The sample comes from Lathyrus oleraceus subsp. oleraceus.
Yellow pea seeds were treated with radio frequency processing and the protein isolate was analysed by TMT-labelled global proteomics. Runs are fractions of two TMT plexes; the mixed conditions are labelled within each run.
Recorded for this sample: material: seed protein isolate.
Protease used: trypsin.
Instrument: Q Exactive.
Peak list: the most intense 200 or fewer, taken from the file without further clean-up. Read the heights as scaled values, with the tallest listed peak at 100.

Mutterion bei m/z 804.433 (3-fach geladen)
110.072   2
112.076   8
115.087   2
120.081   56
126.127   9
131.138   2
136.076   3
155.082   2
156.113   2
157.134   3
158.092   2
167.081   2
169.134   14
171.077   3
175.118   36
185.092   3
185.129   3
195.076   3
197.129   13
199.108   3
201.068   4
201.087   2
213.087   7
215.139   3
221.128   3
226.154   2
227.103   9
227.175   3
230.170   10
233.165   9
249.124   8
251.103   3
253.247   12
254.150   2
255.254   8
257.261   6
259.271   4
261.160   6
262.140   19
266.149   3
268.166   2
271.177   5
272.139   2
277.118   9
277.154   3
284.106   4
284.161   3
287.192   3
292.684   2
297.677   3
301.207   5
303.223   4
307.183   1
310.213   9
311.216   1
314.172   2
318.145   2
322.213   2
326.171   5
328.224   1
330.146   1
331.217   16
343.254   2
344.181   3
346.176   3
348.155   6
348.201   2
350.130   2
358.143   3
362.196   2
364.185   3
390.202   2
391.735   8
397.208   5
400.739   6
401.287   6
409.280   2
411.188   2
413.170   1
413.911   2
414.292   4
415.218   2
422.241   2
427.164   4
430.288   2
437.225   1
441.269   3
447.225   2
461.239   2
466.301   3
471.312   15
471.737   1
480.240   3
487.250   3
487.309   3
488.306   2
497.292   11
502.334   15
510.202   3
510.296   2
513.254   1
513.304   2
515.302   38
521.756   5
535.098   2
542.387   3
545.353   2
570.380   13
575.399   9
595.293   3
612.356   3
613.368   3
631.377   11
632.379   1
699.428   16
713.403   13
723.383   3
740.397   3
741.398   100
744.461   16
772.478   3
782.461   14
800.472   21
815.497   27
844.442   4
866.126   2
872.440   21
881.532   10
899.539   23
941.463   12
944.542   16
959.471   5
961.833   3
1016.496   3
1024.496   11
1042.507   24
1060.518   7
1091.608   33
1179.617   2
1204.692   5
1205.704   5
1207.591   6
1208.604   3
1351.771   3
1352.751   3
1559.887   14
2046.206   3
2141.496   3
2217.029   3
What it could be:
1. [TMT6plex]-TPSPEMSTFIFEAIETLLR - 0.99
PTMs: a TMT 6/10/11-plex tag on the N-terminus | Monoisotopic mass: 2410.2657 Da | Intensity explained: 62% | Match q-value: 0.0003 | Source protein: Beta-adaptin-like protein (KIW84_074116, A0A9D4VQP4) | Taxon: Pisum sativum | Observed mass: 2410.277 Da | Order not fixed by the main ion series: P2-S3
Identified fragments: 175.12: y1, 401.29: y3, 502.33: y4, 631.38: y5, 744.46: y6, 815.50: y7, 944.54: y8, 1091.61: y9, 1204.69: y10, 1351.77: y11, 331.22: b1, 515.30: b3, 612.36: b4, 741.40: b5, 872.44: b6, 959.47: b7, 1060.52: b8, 1207.59: b9, 158.09: y1-NH3, 271.18: y2-NH3, 613.37: y5-H2O, 497.29: b3-H2O, 723.38: b5-H2O, 941.46: b7-H2O, 1042.51: b8-H2O, 303.22: a1, 487.31: a3, 713.40: a5, 844.44: a6, 157.13: AI-CO internal, 167.08: PS-H2O internal, 185.09: PS internal, 185.13: AI internal, 197.13: TL-H2O internal, 199.11: PE-CO internal, 201.09: EA internal, 215.14: TL internal, 221.13: TF-CO internal, 227.10: PE internal, 227.18: LL internal, 233.17: FI-CO internal, 249.12: TF internal, 261.16: FI internal, 277.12: FE internal, 310.21: TLL-H2O internal, 314.17: EAI internal, 326.17: IET-H2O internal, 328.22: TLL internal, 330.15: FEA-H2O internal, 344.18: IET internal, 348.16: FEA internal, 358.14: PEM internal, 390.20: IFE internal, 411.19: PSPE internal, 415.22: AIET internal, 461.24: IFEA internal, 120.08: immonium F, 230.17: cleaved tag, 126.13: reporter ion, 131.14: reporter ion, 311.22: TLL-H2O internal M+1, 632.38: y5 M+1, 1205.70: y10 M+1, 1208.60: b9 M+1